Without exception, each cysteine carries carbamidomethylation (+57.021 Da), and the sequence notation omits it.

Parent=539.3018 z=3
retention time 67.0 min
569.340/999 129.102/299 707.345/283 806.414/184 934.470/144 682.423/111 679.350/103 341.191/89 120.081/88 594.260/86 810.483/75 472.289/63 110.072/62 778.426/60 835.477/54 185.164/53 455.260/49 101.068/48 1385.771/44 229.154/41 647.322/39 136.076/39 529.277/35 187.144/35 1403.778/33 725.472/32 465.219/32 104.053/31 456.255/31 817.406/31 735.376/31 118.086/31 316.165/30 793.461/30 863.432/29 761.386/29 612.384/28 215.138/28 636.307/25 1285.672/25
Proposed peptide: AAGHQELVQIPSRPL
Probability correct: 99%
Theoretical neutral mass: 1614.8842 Da | Precursor error: -0.4 ppm | Backbone bonds with an ion: 8 of 14 | Species: Mus musculus | Measured neutral mass: 1614.884 Da | Residues whose order the peaks leave open: A1-Q5, S12-R13, P14-L15
Assignments:
569.340/999(y5) 129.102/299(n/a) 707.345/283(b7) 806.414/184(b8) 934.470/144(b9) 682.423/111(y6) 679.350/103(a7) 341.191/89(internal PSR) 120.081/88(n/a) 594.260/86(b6) 810.483/75(y7) 472.289/63(y4) 110.072/62(immonium H) 778.426/60(n/a) 835.477/54(n/a) 185.164/53(n/a) 455.260/49(y4-17) 101.068/48(n/a) 1385.771/44(n/a) 229.154/41(y2) 647.322/39(n/a) 136.076/39(n/a) 529.277/35(n/a) 187.144/35(n/a) 1403.778/33(n/a) 725.472/32(n/a) 465.219/32(b5) 104.053/31(n/a) 456.255/31(n/a) 817.406/31(n/a) 735.376/31(n/a) 118.086/31(n/a) 316.165/30(n/a) 793.461/30(y7-17) 863.432/29(n/a) 761.386/29(n/a) 612.384/28(n/a) 215.138/28(n/a) 636.307/25(n/a) 1285.672/25(n/a)

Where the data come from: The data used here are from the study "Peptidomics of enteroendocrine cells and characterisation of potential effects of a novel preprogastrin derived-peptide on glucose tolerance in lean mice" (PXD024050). Taxonomy: Mus musculus. Protease treatment was omitted before the peptides were measured. The instrument was Q Exactive.